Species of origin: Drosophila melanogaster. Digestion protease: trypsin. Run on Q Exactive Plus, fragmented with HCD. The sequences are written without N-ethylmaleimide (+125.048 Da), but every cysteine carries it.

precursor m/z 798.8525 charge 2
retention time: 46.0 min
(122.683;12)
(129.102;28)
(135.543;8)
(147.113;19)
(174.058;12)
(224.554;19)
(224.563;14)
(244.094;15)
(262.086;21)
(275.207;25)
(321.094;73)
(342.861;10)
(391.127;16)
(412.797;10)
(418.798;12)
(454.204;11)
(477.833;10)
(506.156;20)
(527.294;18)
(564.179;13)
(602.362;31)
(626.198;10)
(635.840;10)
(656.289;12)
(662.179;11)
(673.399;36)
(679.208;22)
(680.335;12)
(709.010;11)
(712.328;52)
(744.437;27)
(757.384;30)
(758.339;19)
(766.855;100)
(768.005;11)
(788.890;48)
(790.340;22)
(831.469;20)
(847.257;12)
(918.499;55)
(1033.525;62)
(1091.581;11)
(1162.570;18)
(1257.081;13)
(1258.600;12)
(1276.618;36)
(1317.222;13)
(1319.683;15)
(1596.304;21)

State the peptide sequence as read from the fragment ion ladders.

With m/z 798.8525 and charge 2+, the precursor has a neutral mass of 1595.690 Da.

From the C-terminus, the y series, with water plus one proton (19.018) as its origin:
y1 147.113: +128.095 = K
y2 275.207: +128.094 = K
y ion 602.362: +327.155 = a stretch of undetermined residues
y ion 673.399: +71.037 = A
y ion 744.437: +71.038 = A
y ion 831.469: +87.032 = S
y ion 918.499: +87.030 = S
y ion 1033.525: +115.026 = D
y ion 1162.570: +129.045 = E
y ion 1276.618: +114.048 = N
Whole peptide (MH+) minus the last y ion: 320.08 = a stretch of undetermined residues

Start at 1.007 (a proton) and follow the b series from the N-terminus:
b1 174.058: +173.051 = M with the terminal +42.01
b2 321.094: +147.036 = M(+15.99)
b4 564.179: +243.085 = possibly D + Q, or E + N, or G + W
b5 679.208: +115.029 = D

Together the steps give [+42.0106]-MM[+15.9949]NEDSSAA{327.155}KK, with each open stretch written as its mass.

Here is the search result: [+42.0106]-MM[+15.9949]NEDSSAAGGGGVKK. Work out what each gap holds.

The gap of 327.155 is GGGGV, calculated 327.154.
Peptide mass: 1595.692 Da (calculated).

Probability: 98%
Fragment matches:
m/z 129.102: y1-H2O
m/z 147.113: y1
m/z 174.058: b1
m/z 244.094: int NE
m/z 262.086: int M[+15.9949]N
m/z 275.207: y2
m/z 321.094: b2
m/z 391.127: int M[+15.9949]NE
m/z 506.156: int M[+15.9949]NED
m/z 564.179: b4
m/z 602.362: y7
m/z 662.179: b5-NH3
m/z 673.399: y8
m/z 679.208: b5
m/z 712.328: y15(2+)
m/z 744.437: y9
m/z 766.855: prec-CH4SO(2+)
m/z 790.340: prec-NH3(2+)
m/z 831.469: y10
m/z 918.499: y11
m/z 1033.525: y12
m/z 1162.570: y13
m/z 1258.600: y14-H2O
m/z 1276.618: y14